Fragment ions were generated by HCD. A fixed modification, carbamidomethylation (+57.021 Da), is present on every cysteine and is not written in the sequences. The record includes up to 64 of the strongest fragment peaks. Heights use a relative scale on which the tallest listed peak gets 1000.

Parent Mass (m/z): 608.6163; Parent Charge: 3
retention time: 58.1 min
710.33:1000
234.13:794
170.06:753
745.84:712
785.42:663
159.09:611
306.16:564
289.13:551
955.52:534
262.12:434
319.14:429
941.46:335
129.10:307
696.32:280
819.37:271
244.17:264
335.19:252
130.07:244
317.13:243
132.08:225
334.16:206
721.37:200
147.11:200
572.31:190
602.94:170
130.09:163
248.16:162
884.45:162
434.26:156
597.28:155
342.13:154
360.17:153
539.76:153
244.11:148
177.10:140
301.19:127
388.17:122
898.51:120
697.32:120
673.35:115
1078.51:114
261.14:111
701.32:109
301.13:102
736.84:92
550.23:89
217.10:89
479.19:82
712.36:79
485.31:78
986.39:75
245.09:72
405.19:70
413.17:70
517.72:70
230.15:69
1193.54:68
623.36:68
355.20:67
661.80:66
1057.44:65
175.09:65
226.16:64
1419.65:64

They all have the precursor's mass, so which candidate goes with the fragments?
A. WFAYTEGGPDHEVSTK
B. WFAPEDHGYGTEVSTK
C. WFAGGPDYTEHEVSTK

B; WFAPEDHGYGTEVSTK. Ion matches (b and y): 10 for A, 18 for B and 10 for C.

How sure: 99%
Fragment assignments: 129.10 [y1-H2O]; 130.09 [y1-NH3]; 147.11 [y1]; 159.09 [immonium W]; 230.15 [y2-H2O]; 248.16 [y2]; 306.16 [a2]; 334.16 [b2]; 335.19 [y3]; 342.13 [internal PED]; 405.19 [b3]; 413.17 [internal APED]; 434.26 [y4]; 479.19 [internal PEDH]; 539.76 [y10 2+]; 597.28 [y11 2+]; 602.94 [parent-NH3 3+]; 661.80 [y12 2+]; 701.32 [y13-H2O 2+]; 710.33 [y13 2+]; 721.37 [y7]; 736.84 [y14-H2O 2+]; 745.84 [y14 2+]; 819.37 [y15 2+]; 884.45 [y8]; 941.46 [y9]; 1078.51 [y10]; 1193.54 [y11]; 1419.65 [y13]